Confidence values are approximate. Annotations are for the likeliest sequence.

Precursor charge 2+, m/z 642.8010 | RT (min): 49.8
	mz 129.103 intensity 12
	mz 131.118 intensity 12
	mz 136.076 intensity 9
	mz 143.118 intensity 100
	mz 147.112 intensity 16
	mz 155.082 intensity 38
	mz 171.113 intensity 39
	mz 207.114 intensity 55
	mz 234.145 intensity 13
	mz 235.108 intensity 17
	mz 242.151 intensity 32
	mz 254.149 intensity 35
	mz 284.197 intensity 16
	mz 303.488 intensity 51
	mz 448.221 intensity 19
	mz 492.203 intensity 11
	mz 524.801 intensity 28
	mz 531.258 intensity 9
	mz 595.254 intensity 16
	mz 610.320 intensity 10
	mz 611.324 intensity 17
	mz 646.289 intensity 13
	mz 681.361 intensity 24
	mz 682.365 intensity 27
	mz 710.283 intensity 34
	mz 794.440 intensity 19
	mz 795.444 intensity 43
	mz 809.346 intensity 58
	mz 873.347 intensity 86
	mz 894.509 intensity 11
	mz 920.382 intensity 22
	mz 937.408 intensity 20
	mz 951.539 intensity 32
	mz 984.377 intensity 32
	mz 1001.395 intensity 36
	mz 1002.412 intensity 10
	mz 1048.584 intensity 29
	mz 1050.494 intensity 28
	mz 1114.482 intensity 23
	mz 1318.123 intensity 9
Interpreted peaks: {"y1-H2O": 129.103, "imm(Y)": 136.076, "a2": 143.118, "y1": 147.112, "b2": 171.113, "b3": 284.197, "y3": 448.221, "y7-H2O 2+": 492.203, "y4-CH4SO": 531.258, "y4": 595.254, "y5": 710.283, "y6-CH4SO": 809.346, "y6": 873.347, "y7-CH4SO": 937.408, "y7-NH3": 984.377, "y7": 1001.395, "y8-CH4SO": 1050.494, "y8": 1114.482}
Matches:
1. GILQYDM(+15.99)WDK - 0.99
Mods: oxidation on M7
Formula: C58H85N13O18S
Calculated monoisotopic mass: 1283.5856 Da
Matched intensity: 51%
Bond coverage: 7 of 9
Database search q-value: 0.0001
From protein: Ribonucleoside-diphosphate reductase large subunit (RnrL, P48591)
Position in protein: 575-584
Taxon: Drosophila melanogaster
Precursor neutral mass: 1283.587 Da

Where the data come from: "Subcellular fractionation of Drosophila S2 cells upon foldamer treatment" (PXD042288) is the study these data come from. Species sampled: Drosophila melanogaster. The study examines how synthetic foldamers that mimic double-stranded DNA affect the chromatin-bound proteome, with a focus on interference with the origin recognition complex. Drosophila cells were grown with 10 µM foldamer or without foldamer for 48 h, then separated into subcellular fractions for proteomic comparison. Recorded for this sample: material: cultured cells; medium: Schneider's Drosophila medium; time: 48 h. Digested with trypsin. The fragmentation method was HCD, and the measurements were made on Q Exactive HF.